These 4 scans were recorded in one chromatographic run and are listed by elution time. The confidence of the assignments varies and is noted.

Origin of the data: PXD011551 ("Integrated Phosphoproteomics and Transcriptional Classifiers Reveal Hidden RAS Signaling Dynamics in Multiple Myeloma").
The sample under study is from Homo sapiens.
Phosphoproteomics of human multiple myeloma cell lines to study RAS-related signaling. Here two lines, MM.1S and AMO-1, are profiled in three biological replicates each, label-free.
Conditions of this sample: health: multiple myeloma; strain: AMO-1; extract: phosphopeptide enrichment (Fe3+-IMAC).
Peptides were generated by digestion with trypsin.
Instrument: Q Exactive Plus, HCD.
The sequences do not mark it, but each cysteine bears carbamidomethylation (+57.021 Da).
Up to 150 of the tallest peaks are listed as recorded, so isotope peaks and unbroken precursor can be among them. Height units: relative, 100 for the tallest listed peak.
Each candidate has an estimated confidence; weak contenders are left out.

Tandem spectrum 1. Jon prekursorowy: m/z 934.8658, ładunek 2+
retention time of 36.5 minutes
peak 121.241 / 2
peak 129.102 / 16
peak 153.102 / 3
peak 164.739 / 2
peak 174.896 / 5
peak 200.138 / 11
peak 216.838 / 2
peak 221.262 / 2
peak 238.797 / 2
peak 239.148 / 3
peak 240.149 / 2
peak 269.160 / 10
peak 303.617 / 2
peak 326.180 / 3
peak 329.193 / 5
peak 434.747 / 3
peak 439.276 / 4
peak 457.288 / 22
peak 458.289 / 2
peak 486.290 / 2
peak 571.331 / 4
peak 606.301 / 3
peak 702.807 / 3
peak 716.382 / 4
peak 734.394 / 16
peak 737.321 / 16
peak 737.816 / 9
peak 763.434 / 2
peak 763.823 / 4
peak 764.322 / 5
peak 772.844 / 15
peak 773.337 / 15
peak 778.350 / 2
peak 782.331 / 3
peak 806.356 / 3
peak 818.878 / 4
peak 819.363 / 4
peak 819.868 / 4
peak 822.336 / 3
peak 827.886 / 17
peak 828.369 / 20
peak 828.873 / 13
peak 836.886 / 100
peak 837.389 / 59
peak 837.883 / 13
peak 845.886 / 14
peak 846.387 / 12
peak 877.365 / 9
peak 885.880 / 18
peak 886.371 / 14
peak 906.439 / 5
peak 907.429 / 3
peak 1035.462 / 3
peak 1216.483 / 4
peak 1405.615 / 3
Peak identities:
ion	m/z
y4	457.29
precursor-H3PO4++	885.88
y1-H2O	129.10
y6	734.39
b2	200.14
b3-H3PO4	269.16
y8	906.44
y4-H2O	439.28
y5	571.33
y13-H3PO4++	702.81
b4-H3PO4	326.18
y4 isotope	458.29
Match: KAS[Phospho]GS[Phospho]ENEGDYNPGRK
Confidence: strong, 90%
Mods: phosphorylation on S3 and phosphorylation on S5 | Calculated mass: 1867.7139 Da | Matched intensity: 22% | From protein: DNA topoisomerase 2-beta (TOP2B, Q02880) | Stretches of unproven order: K1-A2, S3-E8, G9-D10, P13-K16

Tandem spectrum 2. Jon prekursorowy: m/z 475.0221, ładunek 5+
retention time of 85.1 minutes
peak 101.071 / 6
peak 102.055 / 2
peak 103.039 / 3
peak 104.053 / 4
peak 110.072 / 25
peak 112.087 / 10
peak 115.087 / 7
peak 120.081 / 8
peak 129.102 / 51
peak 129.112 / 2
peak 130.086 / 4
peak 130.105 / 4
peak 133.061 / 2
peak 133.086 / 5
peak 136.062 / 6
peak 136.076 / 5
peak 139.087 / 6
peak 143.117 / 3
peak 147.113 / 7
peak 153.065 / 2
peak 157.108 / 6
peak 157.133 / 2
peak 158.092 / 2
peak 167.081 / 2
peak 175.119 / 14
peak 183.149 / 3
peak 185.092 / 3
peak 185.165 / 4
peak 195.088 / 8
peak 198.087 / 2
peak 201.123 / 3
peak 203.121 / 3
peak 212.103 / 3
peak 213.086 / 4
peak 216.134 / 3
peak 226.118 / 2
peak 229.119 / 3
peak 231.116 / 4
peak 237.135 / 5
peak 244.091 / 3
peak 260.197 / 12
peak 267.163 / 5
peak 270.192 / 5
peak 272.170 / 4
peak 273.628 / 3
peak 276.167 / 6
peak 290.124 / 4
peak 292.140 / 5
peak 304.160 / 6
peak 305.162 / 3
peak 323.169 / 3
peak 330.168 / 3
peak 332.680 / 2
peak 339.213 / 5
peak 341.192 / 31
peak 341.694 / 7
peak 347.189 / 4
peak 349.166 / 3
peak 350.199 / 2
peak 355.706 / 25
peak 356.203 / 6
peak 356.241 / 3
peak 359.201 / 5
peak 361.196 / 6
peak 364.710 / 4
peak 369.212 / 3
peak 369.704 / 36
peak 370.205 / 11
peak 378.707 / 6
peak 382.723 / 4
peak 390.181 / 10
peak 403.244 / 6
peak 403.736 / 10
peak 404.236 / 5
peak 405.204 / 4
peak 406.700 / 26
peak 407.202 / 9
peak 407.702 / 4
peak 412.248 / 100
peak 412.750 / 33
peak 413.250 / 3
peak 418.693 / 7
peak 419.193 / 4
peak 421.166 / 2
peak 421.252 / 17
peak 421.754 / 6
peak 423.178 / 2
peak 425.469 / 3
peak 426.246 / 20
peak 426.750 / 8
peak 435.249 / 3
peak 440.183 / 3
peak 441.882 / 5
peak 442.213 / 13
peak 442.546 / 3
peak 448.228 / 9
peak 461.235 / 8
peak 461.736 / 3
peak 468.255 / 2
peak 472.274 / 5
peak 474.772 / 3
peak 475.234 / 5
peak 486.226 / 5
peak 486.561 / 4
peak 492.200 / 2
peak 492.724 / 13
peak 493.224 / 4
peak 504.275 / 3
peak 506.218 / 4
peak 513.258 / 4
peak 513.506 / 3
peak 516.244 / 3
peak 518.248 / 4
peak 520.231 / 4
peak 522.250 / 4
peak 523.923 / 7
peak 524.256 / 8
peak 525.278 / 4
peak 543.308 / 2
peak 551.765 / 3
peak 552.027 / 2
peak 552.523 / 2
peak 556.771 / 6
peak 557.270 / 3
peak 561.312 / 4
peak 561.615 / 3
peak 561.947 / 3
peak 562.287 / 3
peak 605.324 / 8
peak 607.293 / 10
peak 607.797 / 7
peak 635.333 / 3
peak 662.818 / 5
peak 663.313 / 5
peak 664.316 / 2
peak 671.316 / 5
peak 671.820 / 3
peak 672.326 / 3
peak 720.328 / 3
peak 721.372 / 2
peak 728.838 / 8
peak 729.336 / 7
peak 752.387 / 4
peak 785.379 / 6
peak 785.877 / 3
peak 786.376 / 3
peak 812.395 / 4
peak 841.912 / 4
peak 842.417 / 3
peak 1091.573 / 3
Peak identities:
ion	m/z
y3-H2O	341.19
y6++	406.70
immonium H	110.07
y1	175.12
y8++	492.72
immonium R-NH3	112.09
y10++	607.29
y6++ isotope	407.20
y13+++ isotope	524.26
y12++	728.84
y12++ isotope	729.34
y10++ isotope	607.80
y13+++	523.92
y13++	785.38
immonium Q	101.07
y1-H2O	157.11
y9++	556.77
y12+++	486.23
y11-NH3++	662.82
int PGH	292.14
y11++	671.32
y3	359.20
y8++ isotope	493.22
y6++ 2nd isotope	407.70
y12+++ isotope	486.56
y10+++	405.20
int PGHMV	522.25
immonium M	104.05
y6	812.40
y14++	841.91
y11++ isotope	671.82
y12-NH3++	720.33
y14++ isotope	842.42
y13++ isotope	785.88
y14+++	561.62
y13++ 2nd isotope	786.38
y14+++ isotope	561.95
int PGHMVI	635.33
y9++ isotope	557.27
y14+++ 2nd isotope	562.29
y11++ 2nd isotope	672.33
immonium R	129.11
b2-H3PO4	167.08
b5-H3PO4	492.20
y1-NH3	158.09
int PGHM	423.18
Match: S[Phospho]PGHMVILDQTKGDHCRPSR
Confidence: very strong, 99%
Mods: phosphorylation on S1 | Calculated mass: 2370.0722 Da | Matched intensity: 30% | From protein: SAFB-like transcription modulator (SLTM, Q9NWH9) | Stretches of unproven order: S1-V6, G13-D14, H15-R17, P18-S19

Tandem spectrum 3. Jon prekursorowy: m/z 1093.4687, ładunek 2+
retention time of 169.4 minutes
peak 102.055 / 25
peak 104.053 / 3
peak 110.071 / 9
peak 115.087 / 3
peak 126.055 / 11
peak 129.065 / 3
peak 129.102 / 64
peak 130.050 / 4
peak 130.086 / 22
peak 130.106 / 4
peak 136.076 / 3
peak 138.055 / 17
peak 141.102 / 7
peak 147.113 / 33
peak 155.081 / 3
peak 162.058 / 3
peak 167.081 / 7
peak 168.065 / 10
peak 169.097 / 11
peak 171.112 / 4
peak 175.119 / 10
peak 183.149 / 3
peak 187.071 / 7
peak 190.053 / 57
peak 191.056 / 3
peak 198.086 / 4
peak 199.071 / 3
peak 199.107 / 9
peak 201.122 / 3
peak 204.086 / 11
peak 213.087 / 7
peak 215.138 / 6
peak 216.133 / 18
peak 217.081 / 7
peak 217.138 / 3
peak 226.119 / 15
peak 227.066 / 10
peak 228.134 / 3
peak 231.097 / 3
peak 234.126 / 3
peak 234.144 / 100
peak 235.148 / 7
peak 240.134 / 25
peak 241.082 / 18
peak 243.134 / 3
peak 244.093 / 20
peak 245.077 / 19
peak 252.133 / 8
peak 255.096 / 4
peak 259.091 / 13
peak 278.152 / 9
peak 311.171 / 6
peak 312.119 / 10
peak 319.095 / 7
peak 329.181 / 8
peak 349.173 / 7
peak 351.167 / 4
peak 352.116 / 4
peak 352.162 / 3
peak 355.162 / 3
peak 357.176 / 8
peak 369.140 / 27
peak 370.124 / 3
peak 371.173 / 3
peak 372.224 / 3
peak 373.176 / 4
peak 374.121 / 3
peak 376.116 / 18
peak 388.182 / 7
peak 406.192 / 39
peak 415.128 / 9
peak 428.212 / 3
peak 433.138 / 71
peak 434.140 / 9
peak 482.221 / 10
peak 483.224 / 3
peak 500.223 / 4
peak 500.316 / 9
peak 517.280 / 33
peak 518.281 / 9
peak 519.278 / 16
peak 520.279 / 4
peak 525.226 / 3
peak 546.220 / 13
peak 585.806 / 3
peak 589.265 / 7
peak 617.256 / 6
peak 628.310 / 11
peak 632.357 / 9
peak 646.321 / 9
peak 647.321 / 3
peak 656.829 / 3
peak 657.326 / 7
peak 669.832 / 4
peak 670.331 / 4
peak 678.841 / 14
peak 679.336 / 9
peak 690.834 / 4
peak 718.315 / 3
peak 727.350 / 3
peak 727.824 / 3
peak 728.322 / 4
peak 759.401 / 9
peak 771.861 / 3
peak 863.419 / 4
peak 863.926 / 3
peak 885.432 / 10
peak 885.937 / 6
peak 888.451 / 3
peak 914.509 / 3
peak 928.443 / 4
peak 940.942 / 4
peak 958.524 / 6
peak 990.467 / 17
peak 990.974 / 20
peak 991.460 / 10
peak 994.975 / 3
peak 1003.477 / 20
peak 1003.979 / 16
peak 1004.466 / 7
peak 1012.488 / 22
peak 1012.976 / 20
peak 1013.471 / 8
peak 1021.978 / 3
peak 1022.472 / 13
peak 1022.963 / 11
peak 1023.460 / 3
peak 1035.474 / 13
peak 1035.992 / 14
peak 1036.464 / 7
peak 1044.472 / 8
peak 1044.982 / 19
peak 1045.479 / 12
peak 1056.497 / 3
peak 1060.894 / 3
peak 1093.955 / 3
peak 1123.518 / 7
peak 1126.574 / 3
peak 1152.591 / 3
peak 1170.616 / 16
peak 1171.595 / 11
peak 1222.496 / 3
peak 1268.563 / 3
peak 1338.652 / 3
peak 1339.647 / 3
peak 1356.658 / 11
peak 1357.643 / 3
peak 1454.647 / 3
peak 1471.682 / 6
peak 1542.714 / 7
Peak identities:
ion	m/z
y2	234.14
b4	433.14
y1-H2O	129.10
b1	190.05
y4	406.19
y1	147.11
b4-CH4SO	369.14
immonium E	102.06
y1-NH3	130.09
int EGG	244.09
precursor-H3PO4++ isotope	1044.98
b3	376.12
y2-H2O	216.13
y5	519.28
y11-H3PO4	1170.62
y13-H3PO4++	678.84
b5	546.22
precursor-H3PO4++ 2nd isotope	1045.48
b3-CH4SO	312.12
b5-CH4SO	482.22
y18-H3PO4++	885.43
b4 isotope	434.14
y6	632.36
b4-H2O	415.13
int EGGL	357.18
precursor-H3PO4++	1044.47
int EG	187.07
int PD	213.09
y3	349.17
y4-H2O	388.18
y2 isotope	235.15
b2	319.10
a6	589.27
b6	617.26
y9-H3PO4	958.52
y18-H3PO4++ isotope	885.94
y5 isotope	520.28
int GL	171.11
y13++ isotope	728.32
y1-H2O isotope	130.11
b2-CH4SO	255.10
a1	162.06
y13	1454.65
y9	1056.50
b1 isotope	191.06
int GGL	228.13
y11-H3PO4++	585.81
immonium M	104.05
y13++	727.82
y2-H2O isotope	217.14
b5-CH4SO isotope	483.22
Match: [Acetyl]-M[Oxidation]EGGLADGEPDRTS[Phospho]LLGDSK
Confidence: moderate, 70%
Also possible: [Acetyl]-M[Oxidation]EGGLADGEPDRT[Phospho]SLLGDSK, very weak, 30%
The peaks do not settle the modification site.
From protein: Oxysterol-binding protein-related protein 8 (OSBPL8, Q9BZF1)

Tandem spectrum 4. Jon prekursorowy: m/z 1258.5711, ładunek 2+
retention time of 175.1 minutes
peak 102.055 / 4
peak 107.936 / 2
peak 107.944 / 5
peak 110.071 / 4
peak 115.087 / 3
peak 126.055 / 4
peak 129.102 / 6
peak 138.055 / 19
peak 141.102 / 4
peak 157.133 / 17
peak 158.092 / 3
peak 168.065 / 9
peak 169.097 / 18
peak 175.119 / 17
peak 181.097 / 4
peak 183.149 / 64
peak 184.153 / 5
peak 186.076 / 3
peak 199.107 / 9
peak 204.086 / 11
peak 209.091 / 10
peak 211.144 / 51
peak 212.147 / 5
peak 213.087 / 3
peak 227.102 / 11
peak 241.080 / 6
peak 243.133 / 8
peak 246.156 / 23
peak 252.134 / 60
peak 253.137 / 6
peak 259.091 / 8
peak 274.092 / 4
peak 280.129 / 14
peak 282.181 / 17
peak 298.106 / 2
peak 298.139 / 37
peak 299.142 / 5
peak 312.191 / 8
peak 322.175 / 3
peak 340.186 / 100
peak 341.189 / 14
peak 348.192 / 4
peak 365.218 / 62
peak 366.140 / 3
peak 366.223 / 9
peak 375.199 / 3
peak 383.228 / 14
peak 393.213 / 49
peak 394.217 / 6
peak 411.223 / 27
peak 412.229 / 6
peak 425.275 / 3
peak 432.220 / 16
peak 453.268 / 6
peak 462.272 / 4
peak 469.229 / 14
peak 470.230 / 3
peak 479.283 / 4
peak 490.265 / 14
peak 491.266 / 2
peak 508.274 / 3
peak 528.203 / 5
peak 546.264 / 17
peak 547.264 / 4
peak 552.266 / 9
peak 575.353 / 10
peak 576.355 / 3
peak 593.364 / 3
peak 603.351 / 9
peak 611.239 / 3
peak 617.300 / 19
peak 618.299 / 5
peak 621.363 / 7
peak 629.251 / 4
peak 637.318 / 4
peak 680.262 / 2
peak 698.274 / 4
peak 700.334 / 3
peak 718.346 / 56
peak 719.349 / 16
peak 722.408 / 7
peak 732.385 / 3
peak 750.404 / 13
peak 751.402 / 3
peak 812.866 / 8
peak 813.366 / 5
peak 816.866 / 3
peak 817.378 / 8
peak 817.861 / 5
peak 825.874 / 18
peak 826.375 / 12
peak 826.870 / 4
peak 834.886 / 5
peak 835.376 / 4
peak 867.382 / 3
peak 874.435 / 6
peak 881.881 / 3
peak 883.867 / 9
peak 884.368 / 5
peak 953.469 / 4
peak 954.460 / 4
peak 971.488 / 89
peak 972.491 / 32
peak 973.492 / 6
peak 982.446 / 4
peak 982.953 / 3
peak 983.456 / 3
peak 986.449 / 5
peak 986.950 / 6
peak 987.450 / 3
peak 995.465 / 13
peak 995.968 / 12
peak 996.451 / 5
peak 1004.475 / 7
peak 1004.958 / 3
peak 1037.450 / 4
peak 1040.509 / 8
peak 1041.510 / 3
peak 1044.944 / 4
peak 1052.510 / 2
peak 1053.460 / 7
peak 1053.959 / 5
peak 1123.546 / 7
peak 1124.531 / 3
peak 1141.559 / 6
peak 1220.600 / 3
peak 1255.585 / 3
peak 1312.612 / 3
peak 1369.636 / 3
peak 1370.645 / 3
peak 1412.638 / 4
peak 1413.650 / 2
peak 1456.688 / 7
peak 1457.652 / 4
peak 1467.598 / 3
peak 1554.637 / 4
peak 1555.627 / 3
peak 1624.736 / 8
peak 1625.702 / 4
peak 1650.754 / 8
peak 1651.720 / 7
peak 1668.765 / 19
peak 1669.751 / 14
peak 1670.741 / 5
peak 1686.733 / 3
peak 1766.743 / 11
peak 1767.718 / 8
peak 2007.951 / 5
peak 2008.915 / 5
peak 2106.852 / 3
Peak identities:
ion	m/z
int PLE	340.19
y10	971.49
int LP-CO	183.15
y7	718.35
int LP	211.14
b4-H2O	393.21
b3	298.14
y10 isotope	972.49
b4	411.22
y2	246.16
y6	617.30
y18-H3PO4	1668.77
int PA	169.10
y1	175.12
y5	546.26
int PAL	282.18
y7 isotope	719.35
y4	432.22
int PLE isotope	341.19
a4	383.23
b3-H2O	280.13
b5-H2O	490.27
b7	750.40
b2	227.10
y18	1766.74
b2-H2O	209.09
b6-H2O	603.35
a2	199.11
int PLEPD	552.27
y18++	883.87
y11-H3PO4	1040.51
int LE	243.13
b6	621.36
a7	722.41
y16-H3PO4	1456.69
y21-H3PO4++	1004.48
y21++	1053.46
y10 2nd isotope	973.49
y9	874.44
int LPLE	453.27
b4 isotope	412.23
y12-H3PO4	1141.56
b4-H2O isotope	394.22
y21++ isotope	1053.96
int PDSGGN	528.20
int LP-CO isotope	184.15
y18-H3PO4++	834.89
y21-H3PO4	2007.95
y6 isotope	618.30
y18++ isotope	884.37
b3 isotope	299.14
int LP isotope	212.15
y10-NH3	954.46
int PA-CO	141.10
y5 isotope	547.26
y21-NH3++	1044.94
a1	102.06
y14-H3PO4	1312.61
y15-H3PO4	1369.64
int PD	213.09
y11-H3PO4 isotope	1041.51
b7-H2O	732.39
int PLE-H2O	322.18
y1-NH3	158.09
b7 isotope	751.40
b5	508.27
a6	593.36
y7-H2O	700.33
y3	375.20
y15-H3PO4 isotope	1370.65
b5-H2O isotope	491.27
Match: EPALPLEPDSGGNTS[Phospho]PGVTANGEAR
Confidence: strong, 95%
Mods: phosphorylation on S15 | Calculated mass: 2515.1228 Da | Matched intensity: 64% | From protein: Rho guanine nucleotide exchange factor 2 (ARHGEF2, Q92974) | Stretches of unproven order: E1-P2, P8-S15, G17-V18